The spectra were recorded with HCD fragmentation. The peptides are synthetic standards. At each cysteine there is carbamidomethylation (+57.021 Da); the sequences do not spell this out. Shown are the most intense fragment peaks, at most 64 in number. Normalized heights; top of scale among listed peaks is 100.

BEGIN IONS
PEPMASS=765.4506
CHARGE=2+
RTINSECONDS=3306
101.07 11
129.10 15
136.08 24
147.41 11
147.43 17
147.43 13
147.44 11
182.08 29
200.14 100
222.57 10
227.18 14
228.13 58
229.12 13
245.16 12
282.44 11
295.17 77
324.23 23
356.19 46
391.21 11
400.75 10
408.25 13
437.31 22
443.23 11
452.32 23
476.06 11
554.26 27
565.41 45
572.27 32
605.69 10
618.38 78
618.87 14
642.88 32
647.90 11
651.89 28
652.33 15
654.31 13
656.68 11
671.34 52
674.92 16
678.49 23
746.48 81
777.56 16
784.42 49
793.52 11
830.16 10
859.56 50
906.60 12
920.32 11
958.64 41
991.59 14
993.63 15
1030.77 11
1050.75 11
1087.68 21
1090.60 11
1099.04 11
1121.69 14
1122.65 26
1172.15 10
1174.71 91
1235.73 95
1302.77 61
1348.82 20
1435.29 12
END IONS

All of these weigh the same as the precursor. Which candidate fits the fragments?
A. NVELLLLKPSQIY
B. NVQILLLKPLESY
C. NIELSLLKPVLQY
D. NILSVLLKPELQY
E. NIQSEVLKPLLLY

E (NIQSEVLKPLLLY). b and y ions matched: 5 for A, 3 for B, 6 for C, 6 for D and 21 for E.

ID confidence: 99%
Ion assignments:
mz,ion
101.07,imm. Q
136.08,imm. Y
182.08,y1
200.14,a2
227.18,int. LL
228.13,b2
229.12,int. EV
295.17,y2
324.23,int. PLL
356.19,b3
408.25,y3
437.31,int. PLLL
443.23,b4
452.32,int. LKPL
554.26,b5-H2O
572.27,b5
618.38,y5
642.88,y11-H2O++
651.89,y11++
654.31,b6-NH3
671.34,b6
674.92,b12++
746.48,y6
784.42,b7
859.56,y7
958.64,y8
1087.68,y9
1122.65,b10
1174.71,y10
1235.73,b11
1302.77,y11
1348.82,b12